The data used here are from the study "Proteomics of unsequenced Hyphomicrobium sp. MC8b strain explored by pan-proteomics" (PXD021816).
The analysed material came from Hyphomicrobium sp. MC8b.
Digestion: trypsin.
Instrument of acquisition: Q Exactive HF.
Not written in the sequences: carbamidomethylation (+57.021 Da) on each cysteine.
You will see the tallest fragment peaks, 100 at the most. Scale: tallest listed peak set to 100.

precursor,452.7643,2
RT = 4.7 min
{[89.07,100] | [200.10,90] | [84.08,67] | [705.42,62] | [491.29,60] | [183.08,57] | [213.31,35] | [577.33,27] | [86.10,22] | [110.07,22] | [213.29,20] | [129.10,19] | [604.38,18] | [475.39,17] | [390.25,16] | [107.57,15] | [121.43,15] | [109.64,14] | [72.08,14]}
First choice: AQTLTSRK
Estimated probability: 0.99
Modified residues: none; Calculated mass: 903.5138 Da; Bond coverage: 4 of 7; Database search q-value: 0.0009
Ion assignments:
- 84.08: imm(K-NH3)
- 86.10: imm(L/I)
- 129.10: y1-H2O+
- 183.08: b2-NH3+
- 200.10: b2+
- 390.25: y3+
- 491.29: y4+
- 604.38: y5+
- 705.42: y6+